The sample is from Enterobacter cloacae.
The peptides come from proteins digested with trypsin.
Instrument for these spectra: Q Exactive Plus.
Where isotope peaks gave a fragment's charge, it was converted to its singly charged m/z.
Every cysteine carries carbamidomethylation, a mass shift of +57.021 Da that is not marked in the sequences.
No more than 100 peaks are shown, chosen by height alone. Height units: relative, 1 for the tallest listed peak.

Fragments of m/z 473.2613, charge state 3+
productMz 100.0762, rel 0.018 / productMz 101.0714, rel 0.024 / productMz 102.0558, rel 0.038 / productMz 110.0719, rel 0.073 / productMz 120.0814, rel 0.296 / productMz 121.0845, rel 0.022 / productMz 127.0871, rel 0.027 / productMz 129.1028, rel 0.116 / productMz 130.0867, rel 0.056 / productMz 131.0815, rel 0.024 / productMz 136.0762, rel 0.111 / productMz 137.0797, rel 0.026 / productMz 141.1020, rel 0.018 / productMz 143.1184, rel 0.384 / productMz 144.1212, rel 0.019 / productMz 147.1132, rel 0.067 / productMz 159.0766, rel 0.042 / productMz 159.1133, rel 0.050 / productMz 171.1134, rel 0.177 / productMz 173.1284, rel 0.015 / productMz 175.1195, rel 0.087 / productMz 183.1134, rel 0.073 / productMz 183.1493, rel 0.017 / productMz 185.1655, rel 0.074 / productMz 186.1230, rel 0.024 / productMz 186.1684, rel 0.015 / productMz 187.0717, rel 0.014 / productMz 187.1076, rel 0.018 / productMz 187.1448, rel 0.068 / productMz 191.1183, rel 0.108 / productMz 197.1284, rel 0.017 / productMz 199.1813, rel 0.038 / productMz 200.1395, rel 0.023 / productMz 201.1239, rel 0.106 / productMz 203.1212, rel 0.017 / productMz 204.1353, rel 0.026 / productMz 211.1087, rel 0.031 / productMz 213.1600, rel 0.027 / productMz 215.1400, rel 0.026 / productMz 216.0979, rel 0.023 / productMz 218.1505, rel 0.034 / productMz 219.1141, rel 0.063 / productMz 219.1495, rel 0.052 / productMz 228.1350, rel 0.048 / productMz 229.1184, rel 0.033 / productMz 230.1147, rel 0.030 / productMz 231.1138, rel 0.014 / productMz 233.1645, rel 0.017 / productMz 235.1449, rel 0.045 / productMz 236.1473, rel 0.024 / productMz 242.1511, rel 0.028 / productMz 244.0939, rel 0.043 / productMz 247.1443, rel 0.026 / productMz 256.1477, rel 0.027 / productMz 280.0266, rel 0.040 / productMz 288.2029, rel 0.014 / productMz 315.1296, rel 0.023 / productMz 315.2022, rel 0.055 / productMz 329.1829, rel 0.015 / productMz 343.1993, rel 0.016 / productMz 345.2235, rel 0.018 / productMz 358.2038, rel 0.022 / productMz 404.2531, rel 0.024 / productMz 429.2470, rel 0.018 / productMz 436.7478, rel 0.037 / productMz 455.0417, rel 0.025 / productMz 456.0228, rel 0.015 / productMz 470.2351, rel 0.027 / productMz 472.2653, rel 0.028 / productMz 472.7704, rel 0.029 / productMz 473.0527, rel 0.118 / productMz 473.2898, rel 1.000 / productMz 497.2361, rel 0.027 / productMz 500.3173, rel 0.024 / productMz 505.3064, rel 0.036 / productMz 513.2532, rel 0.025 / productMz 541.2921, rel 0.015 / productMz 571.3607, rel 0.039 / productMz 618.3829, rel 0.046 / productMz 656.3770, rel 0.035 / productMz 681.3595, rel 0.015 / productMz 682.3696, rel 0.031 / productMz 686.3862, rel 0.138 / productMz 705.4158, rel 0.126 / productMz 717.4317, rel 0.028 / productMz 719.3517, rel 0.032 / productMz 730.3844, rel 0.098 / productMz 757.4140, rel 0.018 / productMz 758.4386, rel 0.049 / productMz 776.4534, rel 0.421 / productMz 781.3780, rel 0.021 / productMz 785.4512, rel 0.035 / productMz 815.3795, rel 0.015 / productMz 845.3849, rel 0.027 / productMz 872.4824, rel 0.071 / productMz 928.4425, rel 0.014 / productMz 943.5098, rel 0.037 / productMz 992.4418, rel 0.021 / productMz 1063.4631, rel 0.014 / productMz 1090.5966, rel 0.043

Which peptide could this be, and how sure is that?
1. EVVFASVDAGKPAK	0.99

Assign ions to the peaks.
120.0814: immonium F | 686.3862: y7 | 129.1028: y1-H2O | 201.1239: a2 | 872.4824: y9 | 147.1132: y1 | 130.0867: y1-NH3 | 315.2022: y3 | 244.0939: DAG internal | 1090.5966: y11 | 571.3607: y6 | 102.0558: a1 | 943.5098: y10 | 436.7478: y9(2+) | 785.4512: y8 | 218.1505: y2 | 229.1184: b2 | 211.1087: b2-H2O | 242.1511: y5-NH3(2+) | 500.3173: y5 | 200.1395: y2-H2O | 121.0845: immonium F isotope

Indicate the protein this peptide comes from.
4-deoxy-L-threo-5-hexosulose-uronate ketol-isomerase (kduI, A0A7H8UDL2), residues 112 to 125.